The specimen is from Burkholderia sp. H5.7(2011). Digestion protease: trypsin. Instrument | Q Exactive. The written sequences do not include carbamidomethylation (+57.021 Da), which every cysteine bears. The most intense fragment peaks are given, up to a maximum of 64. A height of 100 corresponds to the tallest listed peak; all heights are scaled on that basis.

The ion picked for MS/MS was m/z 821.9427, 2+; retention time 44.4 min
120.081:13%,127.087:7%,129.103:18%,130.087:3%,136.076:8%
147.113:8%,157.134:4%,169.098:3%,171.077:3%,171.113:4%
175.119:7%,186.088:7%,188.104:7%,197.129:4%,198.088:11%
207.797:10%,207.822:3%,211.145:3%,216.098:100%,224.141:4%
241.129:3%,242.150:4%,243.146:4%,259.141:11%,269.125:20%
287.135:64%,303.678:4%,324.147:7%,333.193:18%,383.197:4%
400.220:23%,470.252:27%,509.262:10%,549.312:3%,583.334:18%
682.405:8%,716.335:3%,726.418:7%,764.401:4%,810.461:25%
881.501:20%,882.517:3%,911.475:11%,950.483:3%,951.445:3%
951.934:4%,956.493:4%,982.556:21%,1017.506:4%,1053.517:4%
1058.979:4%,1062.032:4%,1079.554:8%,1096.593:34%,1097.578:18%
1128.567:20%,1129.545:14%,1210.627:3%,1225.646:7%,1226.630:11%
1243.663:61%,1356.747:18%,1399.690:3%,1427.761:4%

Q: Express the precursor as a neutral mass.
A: The expression (m/z − 1.00728) × 2 evaluates to 1641.871 Da.

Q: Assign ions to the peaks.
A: 120.081 is imm(F), 129.103 is y1-H2O, 130.087 is y1-NH3, 147.113 is y1, 171.113 is internal-AV, 188.104 is a2, 198.088 is b2-H2O, 216.098 is b2, 259.141 is a3, 269.125 is b3-H2O, 287.135 is b3, 324.147 is internal-HW, 333.193 is y2, 383.197 is b4-NH3, 400.220 is b4, 470.252 is y3, 583.334 is y4, 682.405 is y5, 810.461 is y7, 881.501 is y8, 982.556 is y9, 1096.593 is y10, 1225.646 is y11-H2O, 1226.630 is y11-NH3, 1243.663 is y11, 1356.747 is y12

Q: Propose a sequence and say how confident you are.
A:
1) NTAIFNTAGAVLHWK, 99%

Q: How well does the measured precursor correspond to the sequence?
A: Compared with the calculated m/z (821.9386), the error amounts to +4.9 ppm.

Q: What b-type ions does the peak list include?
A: b2, b3 and b4.

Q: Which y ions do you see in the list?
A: y1, y2, y3, y4, y5, y7, y8, y9, y10, y11 and y12.

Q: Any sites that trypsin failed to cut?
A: No site was missed.